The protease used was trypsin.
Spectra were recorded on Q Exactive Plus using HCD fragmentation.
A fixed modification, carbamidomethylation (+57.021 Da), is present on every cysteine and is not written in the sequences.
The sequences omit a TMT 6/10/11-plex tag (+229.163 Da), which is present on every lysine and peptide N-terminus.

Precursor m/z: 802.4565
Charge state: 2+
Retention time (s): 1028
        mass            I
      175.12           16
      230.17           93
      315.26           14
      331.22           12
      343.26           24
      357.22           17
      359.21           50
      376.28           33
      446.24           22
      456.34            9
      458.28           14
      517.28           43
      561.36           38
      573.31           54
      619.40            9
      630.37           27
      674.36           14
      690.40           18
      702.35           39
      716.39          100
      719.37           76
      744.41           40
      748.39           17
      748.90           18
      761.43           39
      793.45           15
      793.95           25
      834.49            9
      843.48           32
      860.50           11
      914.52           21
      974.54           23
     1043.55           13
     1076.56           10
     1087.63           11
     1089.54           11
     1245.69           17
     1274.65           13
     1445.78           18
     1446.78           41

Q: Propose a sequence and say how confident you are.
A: ESAINVAEGQK (99%)

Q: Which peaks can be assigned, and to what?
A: 230.17 (intact tag); 331.22 (a1); 359.21 (b1); 376.28 (y1); 446.24 (b2); 517.28 (b3); 561.36 (y3); 630.37 (b4); 690.40 (y4); 744.41 (b5); 761.43 (y5); 793.45 (prec-H2O²⁺); 793.95 (prec-NH3²⁺); 843.48 (b6); 860.50 (y6); 914.52 (b7); 974.54 (y7); 1043.55 (b8); 1087.63 (y8); 1245.69 (y10)